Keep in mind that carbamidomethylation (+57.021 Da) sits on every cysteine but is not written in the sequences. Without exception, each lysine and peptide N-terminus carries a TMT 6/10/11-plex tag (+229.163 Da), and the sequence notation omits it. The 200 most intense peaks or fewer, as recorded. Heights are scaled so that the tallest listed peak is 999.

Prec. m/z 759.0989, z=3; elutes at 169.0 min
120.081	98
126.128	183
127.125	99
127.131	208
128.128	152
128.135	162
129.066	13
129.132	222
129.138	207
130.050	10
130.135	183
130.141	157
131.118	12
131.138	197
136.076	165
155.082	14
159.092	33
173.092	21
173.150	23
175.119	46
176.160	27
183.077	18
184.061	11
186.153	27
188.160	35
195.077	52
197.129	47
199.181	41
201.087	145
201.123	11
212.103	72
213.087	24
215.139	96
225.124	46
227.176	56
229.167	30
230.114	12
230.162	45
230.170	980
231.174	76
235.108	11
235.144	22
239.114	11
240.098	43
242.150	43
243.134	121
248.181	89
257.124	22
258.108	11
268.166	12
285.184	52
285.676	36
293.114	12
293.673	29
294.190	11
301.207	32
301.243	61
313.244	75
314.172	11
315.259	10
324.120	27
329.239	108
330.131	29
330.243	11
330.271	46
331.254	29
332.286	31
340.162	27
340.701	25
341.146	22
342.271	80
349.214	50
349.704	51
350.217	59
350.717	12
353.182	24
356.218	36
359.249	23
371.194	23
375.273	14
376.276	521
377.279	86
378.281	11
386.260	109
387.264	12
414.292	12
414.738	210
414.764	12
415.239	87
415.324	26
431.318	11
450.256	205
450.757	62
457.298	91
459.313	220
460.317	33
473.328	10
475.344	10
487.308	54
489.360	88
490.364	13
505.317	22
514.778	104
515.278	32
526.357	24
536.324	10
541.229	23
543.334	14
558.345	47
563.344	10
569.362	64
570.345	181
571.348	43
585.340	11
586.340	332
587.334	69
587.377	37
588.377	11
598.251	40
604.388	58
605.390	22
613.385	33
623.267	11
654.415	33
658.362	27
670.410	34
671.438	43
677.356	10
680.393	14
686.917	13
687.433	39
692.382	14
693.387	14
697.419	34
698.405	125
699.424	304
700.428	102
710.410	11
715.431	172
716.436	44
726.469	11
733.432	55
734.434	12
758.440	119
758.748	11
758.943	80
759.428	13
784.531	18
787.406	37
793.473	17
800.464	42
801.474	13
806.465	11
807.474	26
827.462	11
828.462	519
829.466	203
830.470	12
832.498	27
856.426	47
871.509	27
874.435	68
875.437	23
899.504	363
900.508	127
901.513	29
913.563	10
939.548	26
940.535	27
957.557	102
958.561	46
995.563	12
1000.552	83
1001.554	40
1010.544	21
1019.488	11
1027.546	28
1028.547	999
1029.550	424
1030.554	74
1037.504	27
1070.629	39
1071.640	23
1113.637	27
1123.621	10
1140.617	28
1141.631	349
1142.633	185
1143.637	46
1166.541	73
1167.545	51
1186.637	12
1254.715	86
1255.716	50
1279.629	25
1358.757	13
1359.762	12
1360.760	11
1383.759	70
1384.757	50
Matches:
* VQELEAELLELQQM(+15.99)K	strong
Molecular formula: C94[13C]8H173N21[15N]2O32S; Explained intensity: 62%; Bonds covered: 11 of 14; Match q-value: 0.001; Protein: Cerebellar degeneration-related protein 2-like (CDR2L, Q86X02); Residues: 244-258; Protein's organism: Homo sapiens; Neutral mass: 2274.275 Da; Order not fixed by the main ion series: L11-M14
Annotated peaks: 126.13 = reporter ion, 127.13 = reporter ion, 127.13 = reporter ion, 128.13 = reporter ion, 128.14 = reporter ion, 129.13 = reporter ion, 129.14 = reporter ion, 130.14 = reporter ion, 130.14 = reporter ion, 131.14 = reporter ion, 230.17 = cleaved tag, 231.17 = cleaved tag+i, 301.24 = a1, 314.17 = internal LEA, 329.24 = b1, 330.13 = internal EAE, 330.24 = b1+i, 353.18 = internal QEL-H2O, 356.22 = internal ELL, 359.25 = y1-NH3, 371.19 = internal QEL, 376.28 = y1, 377.28 = y1+i, 378.28 = y1+2i, 457.30 = b2, 459.31 = y2-CH4SO, 460.32 = y2-CH4SO+i, 558.35 = a3, 586.34 = b3, 699.42 = b4, 700.43 = b4+i, 715.43 = y4-CH4SO, 716.44 = y4-CH4SO+i, 828.46 = b5, 829.47 = b5+i, 830.47 = b5+2i, 871.51 = a6, 899.50 = b6, 900.51 = b6+i, 901.51 = b6+2i, 957.56 = y6-CH4SO, 958.56 = y6-CH4SO+i, 1000.55 = a7, 1001.55 = a7+i, 1010.54 = b7-H2O, 1028.55 = b7, 1029.55 = b7+i, 1030.55 = b7+2i, 1113.64 = a8, 1123.62 = b8-H2O, 1141.63 = b8, 1142.63 = b8+i, 1143.64 = b8+2i, 1254.72 = b9, 1255.72 = b9+i, 1358.76 = y9-H2O, 1359.76 = y9-H2O+i, 1360.76 = y9-H2O+2i, 1383.76 = b10, 1384.76 = b10+i

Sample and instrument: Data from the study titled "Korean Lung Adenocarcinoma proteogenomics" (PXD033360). The sample was taken from Homo sapiens. Experimental condition: material: lung tissue; clinical group: never-smoker lung adenocarcinoma without EGFR or ALK alteration; extract: tryptic peptides, high-pH reversed-phase fraction, global proteome; fraction: 14. Protease: trypsin. Run on Q Exactive, fragmented with HCD.